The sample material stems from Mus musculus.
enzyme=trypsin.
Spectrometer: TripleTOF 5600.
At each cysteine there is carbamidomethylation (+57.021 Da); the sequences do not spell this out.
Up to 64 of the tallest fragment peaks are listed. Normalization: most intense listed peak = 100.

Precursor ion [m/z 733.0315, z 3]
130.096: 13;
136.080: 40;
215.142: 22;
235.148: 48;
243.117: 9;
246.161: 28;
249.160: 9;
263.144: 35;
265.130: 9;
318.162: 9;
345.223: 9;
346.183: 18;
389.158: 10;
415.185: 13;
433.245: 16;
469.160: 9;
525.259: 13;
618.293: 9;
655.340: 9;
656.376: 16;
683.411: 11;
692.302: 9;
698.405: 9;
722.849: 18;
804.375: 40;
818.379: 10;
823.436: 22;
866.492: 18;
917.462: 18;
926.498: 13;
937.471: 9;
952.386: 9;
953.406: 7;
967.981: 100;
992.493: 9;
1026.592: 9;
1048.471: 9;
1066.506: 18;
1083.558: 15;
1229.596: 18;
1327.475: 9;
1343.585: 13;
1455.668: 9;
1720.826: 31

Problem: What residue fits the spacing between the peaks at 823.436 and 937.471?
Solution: The observed gap, 114.035, agrees with the residue mass of asparagine (N), 114.043.

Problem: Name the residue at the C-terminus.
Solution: K = lysine.

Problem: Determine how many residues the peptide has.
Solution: 18 residues long.

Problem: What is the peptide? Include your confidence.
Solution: YVTLIYTNYENGKNDYVK
Posterior probability: 0.99
Alternatives: -

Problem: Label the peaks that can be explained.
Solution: {"y16^2": 967.981, "a2": 235.148, "y13^2": 804.375, "b2": 263.144, "y14": 1720.826, "y7": 823.436, "internal-TL": 215.142, "y12^2": 722.849, "y9": 1066.506, "y10": 1229.596, "b3-H2O": 346.183, "y15^2": 917.462, "y9-NH3^2": 525.259, "y8": 937.471}